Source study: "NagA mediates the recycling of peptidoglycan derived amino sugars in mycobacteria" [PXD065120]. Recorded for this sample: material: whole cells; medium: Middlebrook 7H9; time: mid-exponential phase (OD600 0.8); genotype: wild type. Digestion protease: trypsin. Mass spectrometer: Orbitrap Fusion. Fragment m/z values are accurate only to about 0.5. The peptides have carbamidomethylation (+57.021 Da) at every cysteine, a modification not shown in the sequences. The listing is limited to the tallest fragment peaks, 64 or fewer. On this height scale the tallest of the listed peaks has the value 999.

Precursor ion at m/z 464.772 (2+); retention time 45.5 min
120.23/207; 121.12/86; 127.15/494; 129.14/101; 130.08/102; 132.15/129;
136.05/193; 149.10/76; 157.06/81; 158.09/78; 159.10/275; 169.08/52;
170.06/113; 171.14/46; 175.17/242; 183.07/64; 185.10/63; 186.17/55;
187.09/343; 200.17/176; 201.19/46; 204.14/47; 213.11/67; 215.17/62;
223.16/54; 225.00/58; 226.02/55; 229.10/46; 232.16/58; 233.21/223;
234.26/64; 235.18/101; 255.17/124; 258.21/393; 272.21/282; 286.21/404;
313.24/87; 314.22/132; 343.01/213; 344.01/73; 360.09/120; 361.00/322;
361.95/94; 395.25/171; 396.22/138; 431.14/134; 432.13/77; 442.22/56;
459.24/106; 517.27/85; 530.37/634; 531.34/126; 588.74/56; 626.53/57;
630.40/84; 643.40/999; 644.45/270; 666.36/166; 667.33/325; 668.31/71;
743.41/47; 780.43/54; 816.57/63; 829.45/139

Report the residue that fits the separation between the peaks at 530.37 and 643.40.
The difference is 113.03, which corresponds to leucine or isoleucine (L/I), residue mass 113.08.

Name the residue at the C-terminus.
It is arginine (R).

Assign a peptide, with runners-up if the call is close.
* VWIAQVGR [near certain, 99%]

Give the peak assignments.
{"157.06": "y1-H2O", "159.10": "immonium W", "175.17": "y1", "215.17": "y2-NH3", "232.16": "y2", "258.21": "a2", "286.21": "b2", "313.24": "y3-H2O", "314.22": "y3-NH3", "459.24": "y4", "530.37": "y5", "531.34": "y5 isotope", "643.40": "y6", "644.45": "y6 isotope", "829.45": "y7"}

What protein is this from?
glycogen phosphorylase (MSMEG_4915, A0R1Y2), residues 211 to 218.